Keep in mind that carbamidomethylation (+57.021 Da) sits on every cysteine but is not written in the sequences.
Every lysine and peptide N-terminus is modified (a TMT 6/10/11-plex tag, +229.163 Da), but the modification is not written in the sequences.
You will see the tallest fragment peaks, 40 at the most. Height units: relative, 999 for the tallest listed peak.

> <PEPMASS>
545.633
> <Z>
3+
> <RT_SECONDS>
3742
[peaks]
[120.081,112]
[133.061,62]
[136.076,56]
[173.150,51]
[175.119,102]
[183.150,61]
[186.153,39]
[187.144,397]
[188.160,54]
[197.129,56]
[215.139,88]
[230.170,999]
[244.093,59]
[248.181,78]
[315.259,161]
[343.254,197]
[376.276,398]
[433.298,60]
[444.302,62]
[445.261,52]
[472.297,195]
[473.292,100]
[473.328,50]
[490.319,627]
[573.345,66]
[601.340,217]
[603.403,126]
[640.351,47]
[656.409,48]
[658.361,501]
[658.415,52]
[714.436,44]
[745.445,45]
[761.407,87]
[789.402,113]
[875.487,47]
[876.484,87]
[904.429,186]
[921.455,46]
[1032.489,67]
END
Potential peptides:
  IEEGMDQINK	99%
Molecular formula: C64[13C]8H121N15[15N]2O23S
Calculated monoisotopic mass: 1633.8751 Da
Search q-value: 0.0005
Observed mass: 1633.877 Da
Identified fragments:
230.170: tag ion
244.093: internal DQ
315.259: a1
343.254: b1
376.276: y1
444.302: a2
472.297: b2
473.292: y2-NH3
490.319: y2
573.345: a3
601.340: b3
603.403: y3
640.351: b4-H2O
658.361: b4
714.436: y4-NH3
761.407: a5
789.402: b5
904.429: b6
1032.489: b7

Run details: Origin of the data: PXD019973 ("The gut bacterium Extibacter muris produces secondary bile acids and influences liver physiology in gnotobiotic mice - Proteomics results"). The origin of the sample is Mus musculus. Conditions of this sample: material: liver. Digestion protease: trypsin. Instrument | Q Exactive HF.